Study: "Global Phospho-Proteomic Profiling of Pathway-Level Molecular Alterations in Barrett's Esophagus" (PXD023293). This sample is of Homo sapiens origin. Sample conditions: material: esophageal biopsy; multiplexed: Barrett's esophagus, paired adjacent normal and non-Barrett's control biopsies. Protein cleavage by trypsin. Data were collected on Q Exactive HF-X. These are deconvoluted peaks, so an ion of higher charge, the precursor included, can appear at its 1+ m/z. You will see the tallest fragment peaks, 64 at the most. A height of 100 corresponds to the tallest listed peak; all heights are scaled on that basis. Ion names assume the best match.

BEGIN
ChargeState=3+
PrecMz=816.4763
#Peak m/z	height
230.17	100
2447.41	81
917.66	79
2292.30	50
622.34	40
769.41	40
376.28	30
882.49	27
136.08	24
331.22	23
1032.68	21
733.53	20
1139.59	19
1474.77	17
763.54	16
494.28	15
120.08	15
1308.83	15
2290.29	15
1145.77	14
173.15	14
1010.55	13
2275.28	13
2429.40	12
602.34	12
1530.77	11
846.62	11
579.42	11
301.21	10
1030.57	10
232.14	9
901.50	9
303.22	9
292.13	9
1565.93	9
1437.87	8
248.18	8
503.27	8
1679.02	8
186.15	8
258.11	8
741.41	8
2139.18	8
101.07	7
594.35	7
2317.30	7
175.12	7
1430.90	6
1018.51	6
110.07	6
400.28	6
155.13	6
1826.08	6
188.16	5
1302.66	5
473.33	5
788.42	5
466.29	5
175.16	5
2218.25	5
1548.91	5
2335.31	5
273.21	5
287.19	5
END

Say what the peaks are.
376.28 -> y(1), 733.53 -> y(2), 846.62 -> y(3), 917.66 -> y(4), 1032.68 -> y(5), 1145.77 -> y(6), 1308.83 -> y(7), 1437.87 -> y(8), 1565.93 -> y(9), 1679.02 -> y(10), 1826.08 -> y(11), 331.22 -> b(1), 494.28 -> b(2), 622.34 -> b(3), 769.41 -> b(4), 882.49 -> b(5), 1010.55 -> b(6), 1139.59 -> b(7), 1302.66 -> b(8), 1530.77 -> b(10), 1548.91 -> y(9)-NH3, 303.22 -> a(1), 466.29 -> a(2), 594.35 -> a(3), 741.41 -> a(4), 2447.41 -> precursor, 258.11 -> int(QE), 292.13 -> int(YQ), 101.07 -> imm(Q), 120.08 -> imm(F), 136.08 -> imm(Y), 230.17 -> whole tag

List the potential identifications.
[+229.1629]-TYQFLQEYLDAIK[+229.1629]K[+229.1629] (very strong, 99%)